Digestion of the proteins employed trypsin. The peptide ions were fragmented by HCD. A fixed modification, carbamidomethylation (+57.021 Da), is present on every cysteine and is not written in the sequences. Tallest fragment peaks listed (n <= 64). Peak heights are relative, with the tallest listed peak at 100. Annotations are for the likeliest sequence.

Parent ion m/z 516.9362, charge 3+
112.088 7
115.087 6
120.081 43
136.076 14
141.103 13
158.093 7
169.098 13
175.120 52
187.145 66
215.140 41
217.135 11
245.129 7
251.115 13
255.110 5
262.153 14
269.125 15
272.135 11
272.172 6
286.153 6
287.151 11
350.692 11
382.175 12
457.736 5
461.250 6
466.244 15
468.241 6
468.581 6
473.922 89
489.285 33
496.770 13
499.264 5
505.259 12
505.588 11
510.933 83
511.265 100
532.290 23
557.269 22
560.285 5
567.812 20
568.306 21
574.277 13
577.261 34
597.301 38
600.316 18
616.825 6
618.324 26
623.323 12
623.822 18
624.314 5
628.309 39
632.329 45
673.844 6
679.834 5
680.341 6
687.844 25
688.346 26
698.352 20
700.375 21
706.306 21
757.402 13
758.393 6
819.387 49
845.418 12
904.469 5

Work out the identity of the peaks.
175.120 = y1; 489.285 = y4; 618.324 = y5; 461.250 = y7++; 496.770 = y8++; 532.290 = y9++; 567.812 = y10++; 632.329 = y11++; 473.922 = y12+++; 286.153 = b2; 557.269 = b5; 628.309 = b6; 466.244 = b8++; 574.277 = b10++; 687.844 = b12++; 158.093 = y1-NH3; 272.135 = y2-NH3; 600.316 = y5-H2O; 757.402 = y6-NH3; 904.469 = y7-NH3; 623.323 = y11-H2O++; 623.822 = y11-NH3++; 269.125 = b2-NH3; 510.933 = prec-H2O+++; 511.265 = prec-NH3+++; 112.088 = imm(R-NH3); 120.081 = imm(F); 688.346 = b12++ iso1

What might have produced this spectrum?
EREAAAFRESLNR, near certain, 99%